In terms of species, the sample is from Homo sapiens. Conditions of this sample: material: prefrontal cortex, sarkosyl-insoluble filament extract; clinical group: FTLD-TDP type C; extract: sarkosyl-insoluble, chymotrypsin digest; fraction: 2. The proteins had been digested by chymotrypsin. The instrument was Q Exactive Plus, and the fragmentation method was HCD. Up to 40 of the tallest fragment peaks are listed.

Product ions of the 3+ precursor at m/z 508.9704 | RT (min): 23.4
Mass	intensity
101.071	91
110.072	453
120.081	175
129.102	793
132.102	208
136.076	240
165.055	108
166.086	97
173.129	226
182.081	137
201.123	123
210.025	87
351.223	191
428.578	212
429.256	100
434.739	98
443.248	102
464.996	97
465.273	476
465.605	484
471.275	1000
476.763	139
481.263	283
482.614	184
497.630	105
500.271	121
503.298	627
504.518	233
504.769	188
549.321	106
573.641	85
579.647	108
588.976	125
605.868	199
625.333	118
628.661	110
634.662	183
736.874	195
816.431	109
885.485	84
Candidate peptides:
#1 GTRLVPAERREKL (fairly high, 90%)
Modified residues: none; Elemental formula: C65H117N23O19; Calculated mass: 1523.8896 Da; Error: -0.2 ppm; Share of listed intensity explained: 15%; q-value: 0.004; Protein: Caveolae-associated protein 1 (CAVIN1, Q6NZI2); Protein positions: 278-290; Protein's organism: Homo sapiens; Residues the ladder does not order: G1-R3, V5-E8, R9-K12
Peak identities: y1 = 132.102; y5^2 = 351.223; prec-17^3 = 503.298; y9^2 = 549.321; y10^2 = 605.868